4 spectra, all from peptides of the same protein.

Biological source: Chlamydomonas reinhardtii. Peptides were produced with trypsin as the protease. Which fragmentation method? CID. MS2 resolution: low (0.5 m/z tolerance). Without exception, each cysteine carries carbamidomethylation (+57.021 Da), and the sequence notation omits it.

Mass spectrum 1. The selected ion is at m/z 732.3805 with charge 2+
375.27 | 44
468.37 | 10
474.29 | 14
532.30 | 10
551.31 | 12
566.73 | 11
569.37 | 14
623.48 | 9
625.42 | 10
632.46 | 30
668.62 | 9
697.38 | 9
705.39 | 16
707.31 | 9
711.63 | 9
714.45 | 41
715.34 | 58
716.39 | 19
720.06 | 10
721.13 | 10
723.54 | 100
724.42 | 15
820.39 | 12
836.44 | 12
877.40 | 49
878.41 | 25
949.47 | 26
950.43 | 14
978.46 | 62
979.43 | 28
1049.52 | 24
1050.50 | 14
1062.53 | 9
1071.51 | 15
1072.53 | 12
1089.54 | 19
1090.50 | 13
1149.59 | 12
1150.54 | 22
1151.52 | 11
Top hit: VTLTATGDCAVSLR
Assignment confidence: 0.99
Marked peaks: 375.27: y3 | 468.37: b5-H2O | 474.29: y4 | 569.37: b6-H2O | 632.46: y12++ | 705.39: y6 | 723.54: p-H2O++ | 820.39: y7 | 877.40: y8 | 878.41: y8 isotope | 978.46: y9 | 979.43: y9 isotope | 1049.52: y10 | 1050.50: y10 isotope | 1071.51: b11-H2O | 1072.53: b11-H2O isotope | 1089.54: b11 | 1090.50: b11 isotope | 1150.54: y11 | 1151.52: y11 isotope

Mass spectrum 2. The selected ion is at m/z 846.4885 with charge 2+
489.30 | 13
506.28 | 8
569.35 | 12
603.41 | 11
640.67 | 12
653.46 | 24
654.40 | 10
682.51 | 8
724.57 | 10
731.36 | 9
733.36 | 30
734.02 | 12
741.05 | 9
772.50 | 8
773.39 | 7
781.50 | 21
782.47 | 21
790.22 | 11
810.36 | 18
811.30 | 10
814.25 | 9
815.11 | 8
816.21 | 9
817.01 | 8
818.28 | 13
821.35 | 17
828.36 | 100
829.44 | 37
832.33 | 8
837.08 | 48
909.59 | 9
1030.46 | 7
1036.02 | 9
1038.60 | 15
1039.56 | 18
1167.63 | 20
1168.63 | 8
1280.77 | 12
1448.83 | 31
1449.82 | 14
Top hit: IIGQLEEQGAPAKLPK
Assignment confidence: 0.99
Marked peaks: 653.46: y6 | 654.40: b6 | 724.57: y7 | 733.36: y14++ | 781.50: y8 | 790.22: y15++ | 837.08: p-H2O++ | 909.59: y9 | 1038.60: y10 | 1039.56: b10 | 1167.63: y11 | 1168.63: y11 isotope | 1280.77: y12 | 1448.83: b14 | 1449.82: b14 isotope

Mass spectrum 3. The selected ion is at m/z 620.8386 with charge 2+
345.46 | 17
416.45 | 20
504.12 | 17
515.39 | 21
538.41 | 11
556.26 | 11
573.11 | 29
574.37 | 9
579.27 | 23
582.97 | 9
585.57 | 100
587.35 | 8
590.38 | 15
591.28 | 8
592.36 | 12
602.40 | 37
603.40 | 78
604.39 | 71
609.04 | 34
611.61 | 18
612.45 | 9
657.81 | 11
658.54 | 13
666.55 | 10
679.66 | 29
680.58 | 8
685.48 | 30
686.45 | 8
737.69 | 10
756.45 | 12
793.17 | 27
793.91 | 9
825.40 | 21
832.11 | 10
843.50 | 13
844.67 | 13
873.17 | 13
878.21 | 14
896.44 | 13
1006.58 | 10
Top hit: SFYSAGLVAGLR
Assignment confidence: 0.99
Marked peaks: 515.39: y5 | 556.26: b5 | 685.48: y7 | 686.45: y7 isotope | 756.45: y8 | 825.40: b8 | 843.50: y9 | 896.44: b9 | 1006.58: y10

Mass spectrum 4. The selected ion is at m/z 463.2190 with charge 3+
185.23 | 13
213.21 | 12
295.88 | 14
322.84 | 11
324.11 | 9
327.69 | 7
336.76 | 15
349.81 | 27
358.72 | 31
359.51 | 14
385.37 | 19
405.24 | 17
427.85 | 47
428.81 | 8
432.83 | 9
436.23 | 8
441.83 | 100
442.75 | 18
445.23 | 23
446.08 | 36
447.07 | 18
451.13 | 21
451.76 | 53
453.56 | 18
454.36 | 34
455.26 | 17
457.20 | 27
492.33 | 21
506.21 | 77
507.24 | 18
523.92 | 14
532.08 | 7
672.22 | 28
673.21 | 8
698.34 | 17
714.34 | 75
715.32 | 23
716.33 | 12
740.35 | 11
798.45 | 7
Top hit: WHSTCPLTETR
Assignment confidence: 0.99
Marked peaks: 324.11: b2 | 327.69: b5-H2O++ | 336.76: b5++ | 358.72: y6++ | 385.37: b6++ | 405.24: y3 | 432.83: b7-H2O++ | 441.83: b7++ | 457.20: p-H2O+++ | 492.33: b8++ | 506.21: y4 | 507.24: y4 isotope | 672.22: b5 | 673.21: b5 isotope

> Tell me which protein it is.
CBM20 domain-containing protein (CHLRE_17g719900v5, A0A2K3CQ83).

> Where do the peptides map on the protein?
SFYSAGLVAGLR (520-531), IIGQLEEQGAPAKLPK (563-578), WHSTCPLTETR (618-628), VTLTATGDCAVSLR (815-828).

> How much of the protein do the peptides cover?
Coverage by residue: 53 of 1244 (4%).